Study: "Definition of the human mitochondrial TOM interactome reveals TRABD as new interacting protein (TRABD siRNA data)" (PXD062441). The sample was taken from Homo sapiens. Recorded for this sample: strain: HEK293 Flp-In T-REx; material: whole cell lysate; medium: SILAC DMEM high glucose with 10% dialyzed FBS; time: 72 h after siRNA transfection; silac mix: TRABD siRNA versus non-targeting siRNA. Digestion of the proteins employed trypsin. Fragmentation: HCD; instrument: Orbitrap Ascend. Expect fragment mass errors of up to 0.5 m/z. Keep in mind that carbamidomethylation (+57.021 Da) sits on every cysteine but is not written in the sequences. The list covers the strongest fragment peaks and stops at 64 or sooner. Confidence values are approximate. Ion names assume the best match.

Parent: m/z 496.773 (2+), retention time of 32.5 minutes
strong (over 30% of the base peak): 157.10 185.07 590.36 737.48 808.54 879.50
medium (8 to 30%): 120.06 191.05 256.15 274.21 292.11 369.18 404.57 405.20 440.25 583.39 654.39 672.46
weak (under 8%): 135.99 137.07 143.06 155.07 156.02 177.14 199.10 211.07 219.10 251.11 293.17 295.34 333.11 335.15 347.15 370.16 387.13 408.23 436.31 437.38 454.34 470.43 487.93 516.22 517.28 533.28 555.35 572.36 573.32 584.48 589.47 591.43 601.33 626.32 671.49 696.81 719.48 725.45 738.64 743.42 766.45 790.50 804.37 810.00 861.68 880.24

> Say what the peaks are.
155.07 (y1) | 454.34 (y4) | 601.33 (y5) | 737.48 (y6) | 808.54 (y7) | 405.20 (y7(2+)) | 185.07 (b2) | 436.31 (y4-H2O) | 583.39 (y5-H2O) | 292.11 (y5-H2O(2+)) | 790.50 (y7-H2O) | 157.10 (a2) | 256.15 (b3 or y2) | 369.18 (y6(2+) or b7(2+)) | 584.48 (y5-H2O+i) | 738.64 (y6+i)

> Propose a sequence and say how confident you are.
#1 SPAK(+8.01)M(+15.99)TPTK(+8.01) [almost certain]

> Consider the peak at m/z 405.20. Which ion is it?
m/z 405.20 is y7(2+): the last 7 residues (AKMTPTK), charge 2+.